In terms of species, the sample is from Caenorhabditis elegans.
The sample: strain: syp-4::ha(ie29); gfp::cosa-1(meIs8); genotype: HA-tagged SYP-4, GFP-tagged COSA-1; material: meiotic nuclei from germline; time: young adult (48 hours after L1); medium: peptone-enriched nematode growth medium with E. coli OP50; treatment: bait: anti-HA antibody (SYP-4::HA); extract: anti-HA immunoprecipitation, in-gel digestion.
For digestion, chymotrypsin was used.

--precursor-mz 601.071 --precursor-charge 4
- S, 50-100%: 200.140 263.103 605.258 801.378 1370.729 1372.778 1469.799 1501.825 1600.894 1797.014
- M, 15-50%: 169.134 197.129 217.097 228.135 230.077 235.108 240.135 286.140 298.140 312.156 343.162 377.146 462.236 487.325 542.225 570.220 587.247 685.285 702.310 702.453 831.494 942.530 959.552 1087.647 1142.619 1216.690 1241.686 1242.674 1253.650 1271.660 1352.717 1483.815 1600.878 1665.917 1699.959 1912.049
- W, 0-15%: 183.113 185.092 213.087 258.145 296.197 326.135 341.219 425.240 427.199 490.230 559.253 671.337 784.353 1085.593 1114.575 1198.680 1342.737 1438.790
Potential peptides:
* FDNIDPVVEGVEKQESKKQVL [almost certain]
Calculated mass: 2400.2537 Da
Matched intensity: 72%
Bonds covered: 14 of 20
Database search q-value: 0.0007
From protein: F-ATPase gamma subunit (CELE_Y69A2AR.18, Q95XJ0)
Interpreted peaks: 169.134 int PV-CO; 185.092 int DP-CO; 197.129 int PV; 200.140 int NI-CO; 213.087 int DP; 228.135 int NI; 230.077 int DN; 235.108 a2; 240.135 int EK-H2O; 258.145 int EK; 263.103 b2; 286.140 int VEG; 296.197 int PVV; 312.156 int DPV; 341.219 y3-H2O; 343.162 int DNI; 377.146 b3; 425.240 int IDPV; 462.236 a4; 487.325 y4; 490.230 b4; 587.247 b5-H2O; 605.258 b5; 685.285 b6-NH3; 702.310 b6; 702.453 y6; 784.353 b7-NH3; 801.378 b7; 831.494 y7; 942.530 y8-NH3; 959.552 y8; 1087.647 y9; 1198.680 y10-H2O; 1216.690 y10; 1372.778 y12; 1483.815 y13-H2O; 1501.825 y13; 1600.894 y14; 1699.959 y15; 1797.014 y16; 1912.049 y17